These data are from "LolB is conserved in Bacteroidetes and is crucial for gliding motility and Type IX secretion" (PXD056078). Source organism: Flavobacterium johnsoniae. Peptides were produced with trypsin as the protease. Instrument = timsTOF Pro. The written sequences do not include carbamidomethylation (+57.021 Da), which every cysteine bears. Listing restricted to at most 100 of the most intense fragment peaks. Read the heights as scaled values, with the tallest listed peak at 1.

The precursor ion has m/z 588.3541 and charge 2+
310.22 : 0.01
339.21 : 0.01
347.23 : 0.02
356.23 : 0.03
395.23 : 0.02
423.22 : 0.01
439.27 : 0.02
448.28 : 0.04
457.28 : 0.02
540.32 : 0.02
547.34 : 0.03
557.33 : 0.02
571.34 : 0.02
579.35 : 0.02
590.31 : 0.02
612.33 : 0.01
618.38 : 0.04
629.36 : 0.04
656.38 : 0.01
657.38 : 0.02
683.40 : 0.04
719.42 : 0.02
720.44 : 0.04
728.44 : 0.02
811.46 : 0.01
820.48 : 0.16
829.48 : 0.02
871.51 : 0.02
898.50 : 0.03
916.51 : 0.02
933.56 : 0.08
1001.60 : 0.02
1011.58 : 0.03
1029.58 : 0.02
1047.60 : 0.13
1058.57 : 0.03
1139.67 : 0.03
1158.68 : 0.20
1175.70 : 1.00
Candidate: KNLTTAVTSIK
Assignment confidence: 99%
Modifications: none
Calculated monoisotopic mass: 1174.6921 Da
Explained intensity: 79%
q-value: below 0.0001
From protein: SusC-like TonB-dependent receptor (Fjoh_3127, A5FF77)
Protein's organism: Flavobacterium johnsoniae
Measured neutral mass: 1174.694 Da
Residues whose order the peaks leave open: none
Ion assignments: 339.21 b3-NH3, 347.23 y3, 356.23 b3, 439.27 b4-H2O, 448.28 y4, 457.28 b4, 540.32 b5-H2O, 547.34 y5, 579.35 precursor-H2O++, 612.33 b6-NH3, 618.38 y6, 629.36 b6, 719.42 y7, 728.44 b7, 811.46 b8-H2O, 820.48 y8, 829.48 b8, 898.50 b9-H2O, 916.51 b9, 933.56 y9, 1001.60 a10, 1011.58 b10-H2O, 1029.58 b10, 1047.60 y10, 1175.70 precursor